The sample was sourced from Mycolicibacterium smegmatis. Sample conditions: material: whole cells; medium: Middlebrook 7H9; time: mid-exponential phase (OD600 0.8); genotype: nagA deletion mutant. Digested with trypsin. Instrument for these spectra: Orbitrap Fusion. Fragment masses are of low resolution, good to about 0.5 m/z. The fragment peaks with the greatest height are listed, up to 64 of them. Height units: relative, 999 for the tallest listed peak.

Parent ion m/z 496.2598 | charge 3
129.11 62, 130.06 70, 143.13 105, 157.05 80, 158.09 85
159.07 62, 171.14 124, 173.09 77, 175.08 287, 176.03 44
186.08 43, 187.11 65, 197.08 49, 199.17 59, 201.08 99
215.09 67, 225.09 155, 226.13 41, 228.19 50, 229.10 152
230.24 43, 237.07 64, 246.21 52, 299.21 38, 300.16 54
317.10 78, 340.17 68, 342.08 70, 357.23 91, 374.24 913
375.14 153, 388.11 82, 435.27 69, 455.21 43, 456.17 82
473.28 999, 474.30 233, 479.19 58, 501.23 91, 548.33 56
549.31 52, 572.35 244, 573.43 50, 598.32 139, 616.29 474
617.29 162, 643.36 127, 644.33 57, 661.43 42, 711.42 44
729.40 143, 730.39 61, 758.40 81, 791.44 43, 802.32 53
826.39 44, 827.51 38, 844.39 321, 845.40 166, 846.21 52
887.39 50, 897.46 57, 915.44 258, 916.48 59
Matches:
  HSYLDIDAVVGAAR | secure, 99%
Theoretical neutral mass: 1485.7576 Da
Mass error: -0.0 ppm
Share of listed intensity explained: 78%
Bonds covered: 12 of 13
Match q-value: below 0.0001
Observed mass: 1485.758 Da
Order not fixed by the main ion series: H1-S2
Fragment assignments:
ion	m/z
y1-H2O+	157.05
y1-NH3+	158.09
y1+	175.08
a2+	197.08
b2+	225.09
y2-H2O+	228.19
y2-NH3+	229.10
y2+	246.21
y3-H2O+	299.21
y3-NH3+	300.16
y3+	317.10
y4-NH3+	357.23
y4+	374.24
y4+ 13C	375.14
b3+	388.11
y5-NH3+	456.17
y5+	473.28
y5+ 13C	474.30
b4+	501.23
y6+	572.35
y6+ 13C	573.43
b5-H2O+	598.32
b5+	616.29
b5+ 13C	617.29
y7+	643.36
y7+ 13C	644.33
b6-H2O+	711.42
b6+	729.40
b6+ 13C	730.39
y8+	758.40
b7-H2O+	826.39
b7+	844.39
b7+ 13C	845.40
b8+	915.44
b8+ 13C	916.48